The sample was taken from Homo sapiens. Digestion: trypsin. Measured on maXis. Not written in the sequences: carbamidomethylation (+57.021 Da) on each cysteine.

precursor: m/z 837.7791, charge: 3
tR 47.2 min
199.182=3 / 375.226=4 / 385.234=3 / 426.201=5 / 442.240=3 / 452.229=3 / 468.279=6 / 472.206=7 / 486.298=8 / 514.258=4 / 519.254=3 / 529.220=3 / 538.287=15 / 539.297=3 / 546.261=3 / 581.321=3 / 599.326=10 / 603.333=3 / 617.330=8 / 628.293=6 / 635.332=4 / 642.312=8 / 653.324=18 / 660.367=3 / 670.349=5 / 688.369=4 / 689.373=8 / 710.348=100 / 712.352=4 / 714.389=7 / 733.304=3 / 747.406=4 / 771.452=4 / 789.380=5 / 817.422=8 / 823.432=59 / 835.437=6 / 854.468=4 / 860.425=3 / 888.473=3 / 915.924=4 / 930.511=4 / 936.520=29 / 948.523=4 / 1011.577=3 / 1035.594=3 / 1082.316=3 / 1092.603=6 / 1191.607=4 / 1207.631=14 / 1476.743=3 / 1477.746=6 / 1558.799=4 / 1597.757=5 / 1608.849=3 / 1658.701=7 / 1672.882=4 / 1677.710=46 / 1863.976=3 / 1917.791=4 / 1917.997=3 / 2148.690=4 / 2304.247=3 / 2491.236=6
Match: ASLLTMAFLN[Deamidated]GALDGVILGDYLSR
Reliability: fairly confident
Mods: deamidation on N10 | Formula: C113H183N27O35S | Precursor error: +2.5 ppm | Matched intensity: 59% | Bond coverage: 13 of 23 | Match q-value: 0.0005 | From protein: N-acetylmuramoyl-L-alanine amidase (PGLYRP2, Q96PD5) | Protein positions: 265-288 | Species: Homo sapiens
Explained peaks:
199.182=3 <unknown> / 375.226=4 <unknown> / 385.234=3 <unknown> / 426.201=5 <unknown> / 442.240=3 <unknown> / 452.229=3 <unknown> / 468.279=6 <b5-H2O> / 472.206=7 <unknown> / 486.298=8 <b5> / 514.258=4 <unknown> / 519.254=3 <unknown> / 529.220=3 <unknown> / 538.287=15 <y10-NH3^2+> / 539.297=3 <unknown> / 546.261=3 <unknown> / 581.321=3 <unknown> / 599.326=10 <b6-H2O> / 603.333=3 <unknown> / 617.330=8 <b6> / 628.293=6 <unknown> / 635.332=4 <unknown> / 642.312=8 <unknown> / 653.324=18 <y5> / 660.367=3 <unknown> / 670.349=5 <unknown> / 688.369=4 <b7> / 689.373=8 <unknown> / 710.348=100 <y6> / 712.352=4 <unknown> / 714.389=7 <unknown> / 733.304=3 <unknown> / 747.406=4 <unknown> / 771.452=4 <unknown> / 789.380=5 <unknown> / 817.422=8 <b8-H2O> / 823.432=59 <y7> / 835.437=6 <b8> / 854.468=4 <unknown> / 860.425=3 <unknown> / 888.473=3 <unknown> / 915.924=4 <unknown> / 930.511=4 <b9-H2O> / 936.520=29 <y8> / 948.523=4 <b9> / 1011.577=3 <unknown> / 1035.594=3 <y9> / 1082.316=3 <unknown> / 1092.603=6 <y10> / 1191.607=4 <b12> / 1207.631=14 <y11> / 1476.743=3 <b15> / 1477.746=6 <unknown> / 1558.799=4 <b16-NH3> / 1597.757=5 <unknown> / 1608.849=3 <unknown> / 1658.701=7 <unknown> / 1672.882=4 <unknown> / 1677.710=46 <unknown> / 1863.976=3 <unknown> / 1917.791=4 <unknown> / 1917.997=3 <unknown> / 2148.690=4 <unknown> / 2304.247=3 <unknown> / 2491.236=6 <unknown>